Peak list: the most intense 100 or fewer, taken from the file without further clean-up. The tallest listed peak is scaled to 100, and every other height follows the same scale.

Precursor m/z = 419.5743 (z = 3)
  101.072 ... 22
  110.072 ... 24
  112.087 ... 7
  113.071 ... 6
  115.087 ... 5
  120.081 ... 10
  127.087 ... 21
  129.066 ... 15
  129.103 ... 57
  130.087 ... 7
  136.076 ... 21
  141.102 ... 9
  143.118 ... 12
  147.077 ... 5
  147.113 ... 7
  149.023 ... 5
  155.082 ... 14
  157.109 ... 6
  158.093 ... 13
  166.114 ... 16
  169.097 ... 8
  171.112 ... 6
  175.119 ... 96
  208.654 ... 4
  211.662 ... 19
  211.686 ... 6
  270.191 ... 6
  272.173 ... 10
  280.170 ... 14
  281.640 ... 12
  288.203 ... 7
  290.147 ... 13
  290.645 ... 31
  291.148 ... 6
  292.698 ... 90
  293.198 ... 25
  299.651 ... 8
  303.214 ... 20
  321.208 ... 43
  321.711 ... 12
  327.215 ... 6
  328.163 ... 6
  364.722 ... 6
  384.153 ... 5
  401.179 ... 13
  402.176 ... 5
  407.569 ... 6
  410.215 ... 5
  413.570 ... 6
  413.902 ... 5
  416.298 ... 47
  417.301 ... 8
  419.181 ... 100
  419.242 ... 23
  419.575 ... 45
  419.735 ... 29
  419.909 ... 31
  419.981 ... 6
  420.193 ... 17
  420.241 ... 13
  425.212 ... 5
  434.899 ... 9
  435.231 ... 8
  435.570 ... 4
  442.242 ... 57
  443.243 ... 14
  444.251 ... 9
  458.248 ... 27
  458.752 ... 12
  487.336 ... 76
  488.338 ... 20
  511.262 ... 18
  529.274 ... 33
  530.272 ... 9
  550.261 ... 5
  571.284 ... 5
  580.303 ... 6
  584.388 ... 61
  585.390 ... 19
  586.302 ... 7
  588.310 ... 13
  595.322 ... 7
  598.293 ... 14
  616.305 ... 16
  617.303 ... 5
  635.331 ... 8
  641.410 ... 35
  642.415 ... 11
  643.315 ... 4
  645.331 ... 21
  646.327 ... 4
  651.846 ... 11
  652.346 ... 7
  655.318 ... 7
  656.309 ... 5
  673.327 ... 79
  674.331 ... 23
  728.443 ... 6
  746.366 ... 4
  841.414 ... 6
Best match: RLGDSSGPALKR (99%)
Mods: none
Molecular formula: C52H93N19O17
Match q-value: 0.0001
Protein match: Septin-9 (SEPTIN9, Q9UHD8)
Location: 18-29
Residues whose order the peaks leave open: R1-L2
Ions assigned:
mz,ion
112.087,R-NH3 immonium
127.087,b2-NH3 2+
141.102,int PA-CO
143.118,int LG-CO
155.082,int GP
157.109,y1-H2O
158.093,y1-NH3
169.097,int PA
171.112,int LG
175.119,y1
208.654,y3 2+
270.191,b2
292.698,y5 2+
293.198,y5 2+ 13C
299.651,b6-H2O 2+
303.214,y2
321.208,y6 2+
321.711,y6 2+ 13C
327.215,b3
328.163,b7-H2O 2+
364.722,y7 2+
413.570,precursor-H2O 3+
413.902,precursor-H2O 3+ 13C
416.298,y3
417.301,y3 13C
419.575,precursor 3+
419.909,precursor 3+ 13C
420.241,precursor 3+ 13C2
425.212,b4-NH3
442.242,b4
443.243,b4 13C
444.251,b4 13C2
487.336,y4
488.338,y4 13C
511.262,b5-H2O
529.274,b5
530.272,b5 13C
584.388,y5
585.390,y5 13C
588.310,a6
598.293,b6-H2O
616.305,b6
641.410,y6
642.415,y6 13C
645.331,a7
655.318,b7-H2O
673.327,b7
674.331,b7 13C
728.443,y7
841.414,b9

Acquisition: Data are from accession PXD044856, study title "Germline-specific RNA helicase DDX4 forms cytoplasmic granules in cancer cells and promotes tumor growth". The biological source of the sample is Homo sapiens. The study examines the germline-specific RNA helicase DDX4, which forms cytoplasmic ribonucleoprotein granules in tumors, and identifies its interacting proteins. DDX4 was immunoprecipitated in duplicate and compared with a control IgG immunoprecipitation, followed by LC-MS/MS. Conditions of this sample: treatment: anti-DDX4 immunoprecipitation; extract: immunoprecipitate. Digestion was done with trypsin. The mass spectrometer used was LTQ Orbitrap Elite, with HCD as the fragmentation method.